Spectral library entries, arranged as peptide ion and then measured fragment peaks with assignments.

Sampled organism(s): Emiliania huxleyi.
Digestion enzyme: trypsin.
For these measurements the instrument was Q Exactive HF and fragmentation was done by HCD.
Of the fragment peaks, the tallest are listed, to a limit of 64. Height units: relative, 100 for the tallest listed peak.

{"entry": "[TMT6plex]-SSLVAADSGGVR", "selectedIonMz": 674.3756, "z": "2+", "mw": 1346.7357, "ions": [[100.10, 3], [110.07, 10], [112.09, 3, "immonium R-NH3"], [115.09, 3], [116.07, 4], [136.08, 5], [142.10, 3], [158.09, 11, "y1-NH3"], [173.15, 11], [175.12, 26, "y1"], [176.16, 8], [186.15, 10], [188.16, 10], [202.08, 3, "internal SGG"], [229.17, 5], [230.17, 100, "whole tag"], [247.20, 4], [248.18, 11], [273.16, 5], [273.21, 8], [287.19, 3], [289.16, 3], [289.21, 5, "a1"], [299.19, 3], [301.21, 10], [317.20, 9, "b1"], [331.22, 9], [343.26, 4], [351.19, 3], [359.21, 9], [362.21, 4], [371.20, 3, "y4-NH3"], [372.25, 3], [376.24, 5, "a2"], [376.28, 29], [390.20, 11], [404.23, 14, "b2"], [407.23, 3], [447.31, 11], [458.24, 3, "y5-NH3"], [460.26, 4], [475.26, 46, "y5"], [489.32, 7, "a3"], [490.26, 3], [499.31, 3, "b3-H2O"], [517.32, 17, "b3"], [518.26, 5], [559.33, 3], [588.32, 7], [588.39, 3, "a4"], [610.33, 3], [616.39, 17, "b4"], [647.39, 4], [687.43, 8, "b5"], [701.40, 3], [732.36, 3, "y8"], [772.44, 3], [830.48, 4], [831.43, 3, "y9"], [873.49, 9, "b7"], [901.48, 3], [1031.55, 3, "y11"], [1192.62, 3], [1193.62, 4]]}
Confidence: near certain

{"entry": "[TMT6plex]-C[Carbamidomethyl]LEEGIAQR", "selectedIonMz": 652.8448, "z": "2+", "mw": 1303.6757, "ions": [[110.07, 4], [112.09, 4, "immonium R-NH3"], [115.09, 4], [116.07, 6], [136.08, 4], [143.12, 3], [158.09, 11, "y1-NH3"], [173.15, 9], [175.12, 35, "y1"], [175.16, 3], [176.16, 9], [183.08, 3], [186.15, 7], [188.16, 10], [190.05, 4], [200.10, 5], [226.12, 3], [229.17, 4], [230.17, 100, "whole tag"], [247.20, 5], [248.18, 15], [252.10, 3], [255.15, 5], [268.14, 4], [269.12, 4], [273.21, 8], [286.15, 5, "y2-NH3"], [287.19, 3], [301.21, 3], [315.26, 3], [317.20, 4], [330.23, 3], [331.22, 3], [340.16, 5], [343.25, 4], [345.20, 17], [351.19, 3], [357.19, 3, "y3-NH3"], [358.23, 4], [362.21, 10, "a1"], [365.24, 3], [376.28, 22], [388.24, 7], [390.20, 17, "b1"], [393.23, 7], [416.23, 10], [459.28, 3], [473.33, 3], [475.29, 3, "a2"], [487.27, 7], [503.29, 7, "b2"], [505.28, 3], [544.32, 13, "y5"], [553.35, 4], [600.32, 4], [632.33, 8, "b3"], [673.36, 4, "y6"], [761.37, 6, "b4"], [818.39, 16, "b5"], [903.48, 4, "a6"], [915.49, 4, "y8"], [931.48, 6, "b6"], [1002.51, 3, "b7"], [1149.57, 3]]}
Confidence: near certain

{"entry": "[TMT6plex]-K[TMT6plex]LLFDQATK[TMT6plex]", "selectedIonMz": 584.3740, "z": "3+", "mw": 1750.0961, "ions": [[102.06, 4], [110.07, 12], [120.08, 11, "immonium F"], [136.08, 5], [173.15, 9], [175.12, 8], [175.16, 3], [176.16, 7], [186.12, 4], [186.15, 6], [188.16, 9], [229.17, 3], [230.17, 100, "whole tag"], [247.20, 4], [248.18, 28], [280.22, 21], [294.22, 26, "b1^2+"], [313.24, 3], [315.26, 4], [329.24, 5], [336.76, 26], [343.25, 6], [350.76, 27, "b2^2+"], [359.25, 3, "y1-NH3"], [367.23, 6], [376.28, 53, "y1"], [393.30, 16], [400.28, 8], [401.27, 8], [401.77, 9], [404.25, 6], [407.30, 24, "b3^2+"], [433.31, 3], [442.32, 4], [447.31, 3], [455.26, 8], [463.31, 4], [466.84, 6], [475.34, 5], [477.32, 13, "y2"], [480.84, 4, "b4^2+"], [509.34, 4], [511.81, 3], [513.36, 5], [538.35, 34, "b5^2+"], [548.36, 12, "y3"], [561.34, 3], [572.36, 5], [587.43, 7, "b1"], [589.39, 7], [596.36, 4], [602.38, 6, "b6^2+"], [611.38, 3], [618.36, 10], [658.41, 3, "y4-H2O"], [659.39, 7, "y4-NH3"], [670.43, 6], [676.42, 6, "y4"], [791.45, 3, "y5"], [799.00, 3], [813.60, 3, "b3"], [920.58, 3], [921.57, 3], [938.52, 4, "y6"]]}
Confidence: near certain

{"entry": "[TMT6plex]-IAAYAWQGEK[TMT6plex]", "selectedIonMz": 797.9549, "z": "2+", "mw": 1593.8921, "ions": [[110.07, 1], [115.09, 1], [116.07, 1], [120.08, 4], [136.08, 4, "immonium Y"], [156.11, 2], [158.09, 4], [159.08, 1], [159.09, 3, "immonium W"], [173.15, 6], [175.12, 10], [175.16, 1], [176.16, 4], [183.15, 1], [186.15, 8], [187.07, 1], [188.16, 8], [201.09, 2], [207.11, 1], [229.17, 3], [229.19, 1], [230.17, 100, "whole tag"], [248.18, 4], [271.18, 2], [288.20, 10], [301.24, 4], [306.14, 2, "internal AAY"], [313.24, 1], [315.26, 19, "a1"], [329.24, 4], [331.22, 4], [342.27, 3], [343.25, 22, "b1"], [359.21, 9], [376.28, 18, "y1"], [386.30, 3, "a2"], [400.28, 2], [414.29, 24, "b2"], [444.30, 2], [457.33, 3, "a3"], [472.30, 6], [485.33, 18, "b3"], [488.28, 3], [497.33, 1], [505.32, 2, "y2"], [515.34, 2], [539.34, 2], [562.34, 10, "y3"], [574.29, 1], [585.38, 2], [610.37, 1], [619.36, 2], [620.40, 3, "a4"], [648.39, 10, "b4"], [662.37, 1], [673.37, 2, "y4-NH3"], [690.40, 2, "y4"], [719.43, 5, "b5"], [734.44, 1], [876.48, 3, "y5"], [905.51, 2, "b6"], [947.51, 3, "y6"], [1107.52, 1], [1440.78, 1]]}
Confidence: near certain